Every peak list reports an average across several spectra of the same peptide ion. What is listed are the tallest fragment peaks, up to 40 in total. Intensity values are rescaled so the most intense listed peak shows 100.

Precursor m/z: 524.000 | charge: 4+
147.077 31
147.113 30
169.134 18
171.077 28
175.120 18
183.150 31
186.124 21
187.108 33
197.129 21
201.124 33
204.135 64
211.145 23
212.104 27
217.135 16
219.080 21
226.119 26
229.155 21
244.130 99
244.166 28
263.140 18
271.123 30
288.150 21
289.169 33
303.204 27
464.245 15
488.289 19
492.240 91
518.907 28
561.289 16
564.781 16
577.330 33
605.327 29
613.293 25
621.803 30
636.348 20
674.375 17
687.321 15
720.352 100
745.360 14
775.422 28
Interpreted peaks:
* 147.113 = y1
* 186.124 = y2-18
* 187.108 = y2-17
* 204.135 = y2
* 271.123 = b2-17
* 288.150 = b2
* 303.204 = y3
* 464.245 = a4
* 492.240 = b4
* 561.289 = y5
* 564.781 = y10^2+
* 577.330 = a5
* 605.327 = b5
* 613.293 = y11-17^2+
* 621.803 = y11^2+
* 674.375 = y6
* 687.321 = y12^2+
* 720.352 = b6
* 775.422 = y7
Best match: MRFGIDMNTDHTLEEVGK
Probability: 0.99
Calculated monoisotopic mass: 2091.9718 Da
Intensity explained: 53%
Stretches of unproven order: M1-R2, F3-G4, T9-H11

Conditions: The analysed material came from Escherichia coli. Peptides were fragmented with HCD.